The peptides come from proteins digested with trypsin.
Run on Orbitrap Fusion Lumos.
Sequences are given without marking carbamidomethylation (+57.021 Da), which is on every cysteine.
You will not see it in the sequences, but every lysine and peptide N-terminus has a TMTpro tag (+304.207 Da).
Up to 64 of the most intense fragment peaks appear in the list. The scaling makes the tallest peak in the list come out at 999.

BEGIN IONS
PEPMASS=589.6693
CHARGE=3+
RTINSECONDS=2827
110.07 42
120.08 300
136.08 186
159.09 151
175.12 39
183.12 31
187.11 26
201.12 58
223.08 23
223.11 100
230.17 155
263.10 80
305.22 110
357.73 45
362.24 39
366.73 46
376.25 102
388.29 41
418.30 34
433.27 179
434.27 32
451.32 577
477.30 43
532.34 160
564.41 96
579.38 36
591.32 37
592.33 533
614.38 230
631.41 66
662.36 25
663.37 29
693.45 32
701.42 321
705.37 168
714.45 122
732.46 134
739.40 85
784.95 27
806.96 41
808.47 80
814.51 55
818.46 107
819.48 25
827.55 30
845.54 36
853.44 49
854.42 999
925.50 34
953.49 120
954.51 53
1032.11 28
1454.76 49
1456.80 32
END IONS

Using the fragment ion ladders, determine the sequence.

The precursor at m/z 589.6693, charge 3+, has a neutral mass of 1765.986 Da.

y series, read from the C-terminus, starting from water plus a proton (19.018):
y1 451.32: +432.30 = K(+304.21)
y2 614.38: +163.06 = Y
y3 701.42: +87.04 = S
y4 814.51: +113.09 = L/I
Gap between the last y ion and the whole peptide (MH+): 952.48 = an unassigned stretch

For the b series, read from the N-terminus and start from a proton (1.007):
b1 376.25: +375.24 = A with the terminal +304.21
b2 477.30: +101.05 = T
b3 592.33: +115.03 = D
b4 739.40: +147.07 = F
b5 854.42: +115.02 = D
b6 953.49: +99.07 = V

The match is ATDFDVLSYK (calculated mass 1765.975 Da). Note that the steps do not separate L from I.

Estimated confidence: high
Marked peaks: 120.08: imm(F); 136.08: imm(Y); 201.12: LS internal; 263.10: DF internal; 305.22: cleaved tag; 376.25: b1; 451.32: y1; 477.30: b2; 592.33: b3; 614.38: y2; 701.42: y3; 739.40: b4; 814.51: y4; 854.42: b5; 925.50: a6; 953.49: b6